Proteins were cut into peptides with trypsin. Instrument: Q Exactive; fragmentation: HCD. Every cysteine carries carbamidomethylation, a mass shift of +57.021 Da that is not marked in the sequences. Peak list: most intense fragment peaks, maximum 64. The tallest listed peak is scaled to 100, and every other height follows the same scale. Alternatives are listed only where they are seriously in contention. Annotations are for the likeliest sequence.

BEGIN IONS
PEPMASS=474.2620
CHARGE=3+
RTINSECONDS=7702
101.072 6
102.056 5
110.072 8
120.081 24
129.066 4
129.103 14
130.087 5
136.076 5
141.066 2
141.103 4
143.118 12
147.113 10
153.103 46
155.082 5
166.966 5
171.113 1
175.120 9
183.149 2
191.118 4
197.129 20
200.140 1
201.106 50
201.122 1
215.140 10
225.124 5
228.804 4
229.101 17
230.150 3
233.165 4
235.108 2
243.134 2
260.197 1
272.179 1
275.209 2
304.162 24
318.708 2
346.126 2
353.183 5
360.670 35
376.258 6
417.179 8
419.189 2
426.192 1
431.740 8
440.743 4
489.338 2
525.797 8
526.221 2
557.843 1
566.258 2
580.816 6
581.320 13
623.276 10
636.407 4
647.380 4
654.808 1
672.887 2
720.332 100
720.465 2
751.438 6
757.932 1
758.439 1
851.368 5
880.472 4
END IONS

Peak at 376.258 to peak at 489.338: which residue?
A gap of 113.080 fits leucine or isoleucine (L/I), residue mass 113.084.

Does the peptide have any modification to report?
None to report.

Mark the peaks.
y1 147.113; y2 275.209; y3 376.258; y4 489.338; y5 636.407; y5²⁺ 318.708; y6 751.438; y7 880.472; y7²⁺ 440.743; y9²⁺ 525.797; b2 243.134; y1-H2O 129.103; y1-NH3 130.087; y7-H2O²⁺ 431.740; y10-H2O²⁺ 580.816; y10-NH3²⁺ 581.320; b2-H2O 225.124; b3-H2O 353.183; a1 102.056; a2 215.140; Q immonium 101.072; F immonium 120.081

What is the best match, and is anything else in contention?
1) ELQGLEDFITKK, 99%

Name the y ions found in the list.
y1, y2, y3, y4, y5, y6, y7 and y9.

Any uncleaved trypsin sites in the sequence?
Cleavage did not occur after K11; the total is 1.

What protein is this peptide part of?
Cytochrome P450 2A4 (Cyp2a4, P15392), residues 240 to 251; the same sequence is also encoded elsewhere (other genes: 1).